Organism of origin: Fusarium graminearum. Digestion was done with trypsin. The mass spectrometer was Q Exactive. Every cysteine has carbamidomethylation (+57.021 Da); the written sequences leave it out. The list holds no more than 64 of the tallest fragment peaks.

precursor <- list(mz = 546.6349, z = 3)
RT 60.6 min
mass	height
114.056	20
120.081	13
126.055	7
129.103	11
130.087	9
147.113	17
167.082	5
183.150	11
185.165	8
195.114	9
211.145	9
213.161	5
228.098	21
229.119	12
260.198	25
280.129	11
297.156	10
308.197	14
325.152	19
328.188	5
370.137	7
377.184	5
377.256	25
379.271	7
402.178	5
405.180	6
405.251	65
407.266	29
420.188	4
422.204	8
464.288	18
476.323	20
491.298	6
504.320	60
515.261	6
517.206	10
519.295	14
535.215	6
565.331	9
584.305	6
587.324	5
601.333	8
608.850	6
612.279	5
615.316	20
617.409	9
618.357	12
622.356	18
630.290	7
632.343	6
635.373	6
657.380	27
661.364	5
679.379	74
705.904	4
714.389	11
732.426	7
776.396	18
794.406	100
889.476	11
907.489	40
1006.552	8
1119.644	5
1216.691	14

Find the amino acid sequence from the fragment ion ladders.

The precursor appears at m/z 546.6349 with charge 3+; its neutral mass is 1636.883 Da.

The y series goes from the C-terminus, and its starting value is water plus a proton (19.018):
y1 147.113: +128.095 = K
y2 260.198: +113.085 = L/I
y3 407.266: +147.068 = F
y4 464.288: +57.022 = G
y5 565.331: +101.043 = T
y6 622.356: +57.025 = G
y7 679.379: +57.023 = G
y8 794.406: +115.027 = D
y9 907.489: +113.083 = L/I
y10 1006.552: +99.063 = V
y11 1119.644: +113.092 = L/I
y12 1216.691: +97.047 = P
Remaining mass between the last y ion and MH+: 421.20 = a gap (residues unknown)

The b ions, taken from the N-terminus, build up from a proton (1.007):
b1 114.056: +113.049 = A with the terminal +42.01
b2 228.098: +114.042 = N
b3 325.152: +97.054 = P
b4 422.204: +97.052 = P
b6 632.343: +210.139 = perhaps L/I + P (order unknown)

With a calculated mass of 1636.882 Da, [Acetyl]-ANPPPIVLDGGTGFLK is the matched peptide. The steps do not tell L from I, so the letters chosen there are not shown by the ladders.

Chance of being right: 0.99
Interpreted peaks: y1 +K at 147.11 | y2 +L at 260.20 | y3 +F at 407.27 | y4 +G at 464.29 | y5 +T at 565.33 | y6 +G at 622.36 | y7 +G at 679.38 | y8 +D at 794.41 | y9 +L at 907.49 | y10 +V at 1006.55 | y11 +I at 1119.64 | y12 +P at 1216.69 | y12^2+ at 608.85 | y13^2+ +P at 657.38 | y14^2+ +P at 705.90 | b1 +[Acetyl]-A at 114.06 | b2 +N at 228.10 | b3 +P at 325.15 | b4 +P at 422.20 | b6 +PI at 632.34 | y1-H2O at 129.10 | y1-NH3 at 130.09 | y7-H2O at 661.36 | y8-H2O at 776.40 | y9-H2O at 889.48 | b4-NH3 at 405.18 | b6-NH3 at 615.32 | b7-NH3 at 714.39 | a3 at 297.16 | int. PI-CO at 183.15 | int. IV-CO at 185.17 | int. PP at 195.11 | int. PI at 211.15 | int. IV at 213.16 | int. LD at 229.12 | int. PPI at 308.20 | int. VLD at 328.19 | int. PPPI at 405.25 | int. PPPIV at 504.32 | imm(F) at 120.08